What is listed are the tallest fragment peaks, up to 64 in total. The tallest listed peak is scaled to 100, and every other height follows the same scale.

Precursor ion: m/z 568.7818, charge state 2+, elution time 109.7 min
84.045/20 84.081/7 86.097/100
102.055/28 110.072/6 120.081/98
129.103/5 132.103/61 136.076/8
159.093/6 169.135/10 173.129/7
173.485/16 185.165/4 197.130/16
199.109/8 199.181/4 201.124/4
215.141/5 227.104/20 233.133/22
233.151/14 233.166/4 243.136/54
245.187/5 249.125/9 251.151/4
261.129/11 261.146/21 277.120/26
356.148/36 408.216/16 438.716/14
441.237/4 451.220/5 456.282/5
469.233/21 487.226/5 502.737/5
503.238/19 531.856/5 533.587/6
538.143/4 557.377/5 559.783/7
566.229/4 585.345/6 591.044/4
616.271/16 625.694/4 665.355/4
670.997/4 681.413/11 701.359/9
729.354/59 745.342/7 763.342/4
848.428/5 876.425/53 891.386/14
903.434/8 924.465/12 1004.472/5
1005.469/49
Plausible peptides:
- M[+15.9949]LPEELFEL (99%)
Modified residues: oxidation on M1
Molecular formula: C52H81N9O17S
Mass error: +1.7 ppm
Matched intensity: 75%
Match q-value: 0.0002
From protein: Galectin-3-binding protein (LGALS3BP, Q08380)
Residues: 351-359
Observed mass: 1135.549 Da
Order not fixed by the main ion series: M1-L2, P3-E4
Peak annotations:
86.097 → imm L/I
120.081 → imm F
132.103 → y1
729.354 → b6
243.136 → y2-H2O
876.425 → b7
1005.469 → b8
356.148 → internal-PEE
102.055 → imm E
277.120 → internal-FE
233.133 → a2
261.146 → y2
469.233 → internal-LPEE
84.045 → imm E-H2O
227.104 → internal-PE
616.271 → b5
197.130 → b2-CH4SO
408.216 → y3
261.129 → b2
701.359 → a6
249.125 → internal-FE-CO
199.109 → internal-PE-CO
745.342 → internal-PEELFE
559.783 → parent-H2O++
487.226 → b4
848.428 → a7
665.355 → b6-CH4SO

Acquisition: The sample originates from Homo sapiens. These peptides were analyzed without prior protease digestion. The measurements used Orbitrap Fusion as the mass spectrometer and HCD for fragmentation.